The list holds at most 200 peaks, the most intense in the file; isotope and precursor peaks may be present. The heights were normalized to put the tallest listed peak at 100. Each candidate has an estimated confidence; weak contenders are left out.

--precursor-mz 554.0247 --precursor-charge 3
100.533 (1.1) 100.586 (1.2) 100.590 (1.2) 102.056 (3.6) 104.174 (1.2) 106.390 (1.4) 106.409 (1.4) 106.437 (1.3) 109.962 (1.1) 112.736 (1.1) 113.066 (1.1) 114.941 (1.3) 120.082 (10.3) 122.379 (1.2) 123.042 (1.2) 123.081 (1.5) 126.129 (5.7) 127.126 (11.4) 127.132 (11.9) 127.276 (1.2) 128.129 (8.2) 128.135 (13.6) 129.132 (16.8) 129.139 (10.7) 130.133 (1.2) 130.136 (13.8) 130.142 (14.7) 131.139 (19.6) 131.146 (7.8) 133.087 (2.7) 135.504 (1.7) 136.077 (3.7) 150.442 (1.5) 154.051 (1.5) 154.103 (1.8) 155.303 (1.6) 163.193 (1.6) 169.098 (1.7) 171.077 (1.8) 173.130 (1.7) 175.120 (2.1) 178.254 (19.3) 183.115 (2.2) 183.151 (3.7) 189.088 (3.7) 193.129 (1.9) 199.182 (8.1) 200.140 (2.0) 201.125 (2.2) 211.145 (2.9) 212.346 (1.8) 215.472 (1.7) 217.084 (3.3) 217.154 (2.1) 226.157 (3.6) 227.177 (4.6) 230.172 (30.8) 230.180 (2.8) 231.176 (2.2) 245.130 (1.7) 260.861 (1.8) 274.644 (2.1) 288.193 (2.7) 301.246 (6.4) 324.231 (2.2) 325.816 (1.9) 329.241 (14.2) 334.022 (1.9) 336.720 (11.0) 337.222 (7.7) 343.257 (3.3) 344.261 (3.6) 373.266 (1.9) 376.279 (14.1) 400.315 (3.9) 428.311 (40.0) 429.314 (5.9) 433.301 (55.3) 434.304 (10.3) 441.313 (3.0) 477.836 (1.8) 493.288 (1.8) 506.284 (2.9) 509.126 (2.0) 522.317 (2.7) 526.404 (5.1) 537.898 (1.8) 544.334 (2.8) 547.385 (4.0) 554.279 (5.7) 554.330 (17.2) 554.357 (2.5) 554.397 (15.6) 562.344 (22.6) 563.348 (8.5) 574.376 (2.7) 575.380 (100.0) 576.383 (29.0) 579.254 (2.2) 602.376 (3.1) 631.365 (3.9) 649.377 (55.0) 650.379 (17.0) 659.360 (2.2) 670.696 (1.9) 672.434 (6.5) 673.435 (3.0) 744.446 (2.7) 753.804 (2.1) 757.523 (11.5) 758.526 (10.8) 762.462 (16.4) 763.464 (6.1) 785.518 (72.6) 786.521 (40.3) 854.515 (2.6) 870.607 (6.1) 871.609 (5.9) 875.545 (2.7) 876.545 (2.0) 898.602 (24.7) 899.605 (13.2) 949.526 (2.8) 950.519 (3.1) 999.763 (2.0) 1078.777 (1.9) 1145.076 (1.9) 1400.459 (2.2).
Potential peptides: {"(tmt)-VVFPLLLSEGK(tmt)": "secure, 99%"}
Formula: C74[13C]8H136N14[15N]2O19 | Calculated monoisotopic mass: 1659.0377 Da | Precursor error: +8.8 ppm | Explained intensity: 80% | Cleavages seen: 10 of 10 | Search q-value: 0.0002 | Source protein: Tryptophanase (tnaA, Q24Q61) | Taxon: Desulfitobacterium hafniense | Precursor neutral mass: 1659.052 Da | Residues the ladder does not order: none
Marked peaks:
- 102.056: immonium E
- 120.082: immonium F
- 126.129: reporter ion
- 127.126: reporter ion
- 127.132: reporter ion
- 128.129: reporter ion
- 128.135: reporter ion
- 129.132: reporter ion
- 129.139: reporter ion
- 130.133: reporter ion
- 130.136: reporter ion
- 130.142: reporter ion
- 131.139: reporter ion
- 131.146: reporter ion
- 173.130: int(LS-28)
- 183.115: int(LS-18)
- 183.151: int(PL-28)
- 189.088: int(SE-28)
- 199.182: int(LL-28)
- 201.125: int(LS)
- 211.145: int(PL)
- 217.084: int(SE)
- 217.154: y2(2+)
- 227.177: int(LL)
- 230.172: whole tag
- 231.176: whole tag isotope
- 245.130: int(FP)
- 301.246: a1
- 324.231: int(PLL)
- 329.241: b1
- 376.279: y1
- 400.315: a2
- 428.311: b2
- 429.314: b2 isotope
- 433.301: y2
- 434.304: y2 isotope
- 544.334: y3-18
- 547.385: a3
- 562.344: y3
- 563.348: y3 isotope
- 575.380: b3
- 576.383: b3 isotope
- 631.365: y4-18
- 649.377: y4
- 650.379: y4 isotope
- 672.434: b4
- 673.435: b4 isotope
- 744.446: y5-18
- 757.523: a5
- 758.526: a5 isotope
- 762.462: y5
- 763.464: y5 isotope
- 785.518: b5
- 786.521: b5 isotope
- 870.607: a6
- 871.609: a6 isotope
- 875.545: y6
- 876.545: y6 isotope
- 898.602: b6
- 899.605: b6 isotope

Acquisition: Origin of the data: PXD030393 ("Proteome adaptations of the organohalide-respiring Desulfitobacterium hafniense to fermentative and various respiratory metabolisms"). Sample species: Desulfitobacterium hafniense DCB-2. Recorded for this sample: strain: DCB-2; material: cells; extract: OFF-Gel peptide fraction; fraction: 02. Digestion enzyme: trypsin. Note that the data were acquired on Orbitrap Fusion Lumos with HCD fragmentation.